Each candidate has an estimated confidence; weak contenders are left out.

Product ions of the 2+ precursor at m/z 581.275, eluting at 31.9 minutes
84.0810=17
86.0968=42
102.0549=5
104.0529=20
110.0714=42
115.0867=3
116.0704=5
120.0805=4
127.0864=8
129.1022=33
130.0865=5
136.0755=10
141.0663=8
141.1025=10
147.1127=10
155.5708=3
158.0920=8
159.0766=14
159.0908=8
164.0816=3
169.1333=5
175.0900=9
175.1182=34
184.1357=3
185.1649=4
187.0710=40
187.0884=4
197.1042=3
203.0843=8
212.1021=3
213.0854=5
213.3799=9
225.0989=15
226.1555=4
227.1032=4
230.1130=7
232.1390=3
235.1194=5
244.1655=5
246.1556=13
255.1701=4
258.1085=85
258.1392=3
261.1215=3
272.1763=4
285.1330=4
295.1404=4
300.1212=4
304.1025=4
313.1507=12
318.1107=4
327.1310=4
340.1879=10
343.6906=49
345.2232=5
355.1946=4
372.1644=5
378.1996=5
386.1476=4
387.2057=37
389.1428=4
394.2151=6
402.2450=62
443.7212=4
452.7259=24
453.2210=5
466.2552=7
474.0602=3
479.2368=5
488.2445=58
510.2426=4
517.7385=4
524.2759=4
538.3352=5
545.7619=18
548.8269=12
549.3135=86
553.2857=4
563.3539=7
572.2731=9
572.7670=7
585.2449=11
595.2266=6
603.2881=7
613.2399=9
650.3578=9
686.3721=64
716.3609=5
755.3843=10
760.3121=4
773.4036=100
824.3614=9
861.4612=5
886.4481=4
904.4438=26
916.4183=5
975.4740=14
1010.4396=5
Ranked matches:
1. ADAMSHFGVAR, 0.99
Explained intensity: 69%; Bonds covered: 10 of 10; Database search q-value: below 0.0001; Order not fixed by the main ion series: none
Fragment ions:
  175.12 y1+
  246.16 y2+
  345.22 y3+
  402.25 y4+
  549.31 y5+
  686.37 y6+
  343.69 y6++
  773.40 y7+
  387.21 y7++
  904.44 y8+
  452.73 y8++
  975.47 y9+
  488.24 y9++
  545.76 y10++
  187.07 b2+
  258.11 b3+
  613.24 b6+
  760.31 b7+
  158.09 y1-NH3+
  378.20 y7-H2O++
  443.72 y8-H2O++
  479.24 y9-H2O++
  595.23 b6-H2O+
  159.08 a2+
  230.11 a3+
  585.24 a6+
  572.27 precursor-H2O++
  572.77 precursor-NH3++
  175.09 int. AM-CO
  197.10 int. SH-CO
  203.08 int. AM
  225.10 int. SH
  285.13 int. HF
  318.11 int. DAM
  372.16 int. SHF
  104.05 M immonium
  110.07 H immonium
  120.08 F immonium

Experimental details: The sample was sourced from Maribacter sp. MAR_2009_72. The sample: strain: MAR_2009_72 (DSM 29384); material: cells; medium: HaHa_100V with 0.3 g/L casamino acids; treatment: galactose; dose: 2 g/L; time: harvest at OD600 0.25. Proteolysis was carried out with trypsin. For these measurements the instrument was Q Exactive HF and fragmentation was done by HCD.